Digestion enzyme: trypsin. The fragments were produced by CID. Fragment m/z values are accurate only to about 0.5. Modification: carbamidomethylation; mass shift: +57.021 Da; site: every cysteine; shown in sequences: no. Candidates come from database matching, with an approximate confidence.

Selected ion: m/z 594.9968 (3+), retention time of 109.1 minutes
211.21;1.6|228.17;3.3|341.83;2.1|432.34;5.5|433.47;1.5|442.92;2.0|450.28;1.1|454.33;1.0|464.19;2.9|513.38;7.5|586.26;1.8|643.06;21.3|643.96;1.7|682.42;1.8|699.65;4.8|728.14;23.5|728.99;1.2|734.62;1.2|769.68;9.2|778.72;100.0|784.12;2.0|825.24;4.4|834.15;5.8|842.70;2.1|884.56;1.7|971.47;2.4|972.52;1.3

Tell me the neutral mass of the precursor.
1781.969 Da, the result of (m/z minus 1.00728) times 3.

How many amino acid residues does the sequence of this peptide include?
17 residues in total.

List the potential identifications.
1. VQTGLISISSDHISLGR	0.99

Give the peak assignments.
- b2, 228.17
- y6++, 341.83
- y4, 432.34
- y4 M+1, 433.47
- y12++, 643.06
- y14++, 728.14
- y15-H2O++, 769.68
- y15++, 778.72
- y16++, 842.70
- y8, 884.56
- y9, 971.47
- y9 M+1, 972.52